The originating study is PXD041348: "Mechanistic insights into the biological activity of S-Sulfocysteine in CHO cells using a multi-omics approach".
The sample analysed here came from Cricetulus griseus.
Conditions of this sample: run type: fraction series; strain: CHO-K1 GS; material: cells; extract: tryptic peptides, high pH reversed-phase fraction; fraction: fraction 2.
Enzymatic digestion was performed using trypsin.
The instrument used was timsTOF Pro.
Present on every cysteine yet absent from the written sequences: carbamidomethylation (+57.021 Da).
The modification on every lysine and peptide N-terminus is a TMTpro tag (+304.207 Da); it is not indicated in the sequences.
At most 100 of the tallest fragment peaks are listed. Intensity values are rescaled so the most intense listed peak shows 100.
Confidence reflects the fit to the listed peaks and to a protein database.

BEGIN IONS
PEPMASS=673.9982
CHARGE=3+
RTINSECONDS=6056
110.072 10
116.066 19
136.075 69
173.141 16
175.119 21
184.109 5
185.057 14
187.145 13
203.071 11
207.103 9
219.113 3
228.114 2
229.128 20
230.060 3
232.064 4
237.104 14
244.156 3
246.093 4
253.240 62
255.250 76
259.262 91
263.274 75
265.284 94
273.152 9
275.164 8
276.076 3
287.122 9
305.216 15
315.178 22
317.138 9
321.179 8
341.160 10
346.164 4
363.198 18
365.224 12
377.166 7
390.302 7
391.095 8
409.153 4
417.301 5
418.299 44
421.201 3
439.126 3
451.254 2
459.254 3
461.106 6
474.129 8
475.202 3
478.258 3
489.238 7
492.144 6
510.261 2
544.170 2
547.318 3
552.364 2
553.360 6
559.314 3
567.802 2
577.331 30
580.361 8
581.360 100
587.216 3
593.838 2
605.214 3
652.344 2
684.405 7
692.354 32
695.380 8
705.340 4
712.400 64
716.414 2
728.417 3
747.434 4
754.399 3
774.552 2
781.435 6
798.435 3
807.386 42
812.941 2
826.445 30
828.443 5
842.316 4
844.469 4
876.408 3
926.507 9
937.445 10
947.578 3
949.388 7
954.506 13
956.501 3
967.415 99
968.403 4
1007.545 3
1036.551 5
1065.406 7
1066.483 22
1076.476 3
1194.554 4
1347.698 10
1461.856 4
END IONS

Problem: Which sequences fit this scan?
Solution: IYMNQVCDDTITSR, probability 0.99

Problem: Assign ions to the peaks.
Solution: {"y1": 175.119, "y3": 363.198, "y5": 577.331, "y6": 692.354, "y7": 807.386, "y8": 967.415, "y9": 1066.483, "y10": 1194.554, "b1": 418.299, "b2": 581.360, "b3": 712.400, "b4": 826.445, "b5": 954.506, "y4-NH3": 459.254, "y5-H2O": 559.314, "y8-H2O²⁺": 475.202, "b6-NH3": 1036.551, "a1": 390.302, "a2": 553.360, "a3": 684.405, "a5": 926.507, "int. MN": 246.093, "int. CDD": 391.095, "int. YMN": 409.153, "immonium Y": 136.075, "intact tag": 305.216}